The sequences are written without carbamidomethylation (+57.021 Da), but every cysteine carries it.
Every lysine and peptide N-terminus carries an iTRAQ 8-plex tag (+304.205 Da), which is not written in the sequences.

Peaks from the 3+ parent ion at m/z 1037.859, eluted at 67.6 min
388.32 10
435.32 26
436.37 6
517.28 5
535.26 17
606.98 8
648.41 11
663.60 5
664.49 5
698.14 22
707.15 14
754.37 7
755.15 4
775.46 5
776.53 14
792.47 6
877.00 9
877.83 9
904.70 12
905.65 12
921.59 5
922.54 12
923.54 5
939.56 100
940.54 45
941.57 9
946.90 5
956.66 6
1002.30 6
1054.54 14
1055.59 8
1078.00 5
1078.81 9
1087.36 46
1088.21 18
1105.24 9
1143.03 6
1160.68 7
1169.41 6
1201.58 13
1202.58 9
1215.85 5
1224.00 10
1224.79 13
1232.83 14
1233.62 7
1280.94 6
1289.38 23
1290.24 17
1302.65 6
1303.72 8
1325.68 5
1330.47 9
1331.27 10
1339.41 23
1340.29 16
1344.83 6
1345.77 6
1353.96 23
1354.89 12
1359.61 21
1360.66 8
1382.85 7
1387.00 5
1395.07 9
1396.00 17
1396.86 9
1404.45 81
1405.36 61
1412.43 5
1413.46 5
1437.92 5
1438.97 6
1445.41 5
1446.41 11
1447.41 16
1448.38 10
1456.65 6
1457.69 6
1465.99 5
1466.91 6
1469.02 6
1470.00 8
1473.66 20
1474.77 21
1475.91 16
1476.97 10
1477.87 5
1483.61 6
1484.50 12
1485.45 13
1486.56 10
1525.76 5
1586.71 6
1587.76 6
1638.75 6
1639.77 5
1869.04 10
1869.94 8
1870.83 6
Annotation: nothing assigned
Top candidate: no peptide assigned
Measured neutral mass: 3110.555 Da

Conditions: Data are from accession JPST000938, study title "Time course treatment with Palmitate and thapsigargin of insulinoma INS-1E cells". Origin (species): Rattus rattus. Sample details: material: INS-1E insulinoma cells; strain: INS-1E. Digestion: trypsin. Spectra from LTQ Orbitrap Velos, fragmentation method CID. Fragment m/z values are accurate only to about 0.5.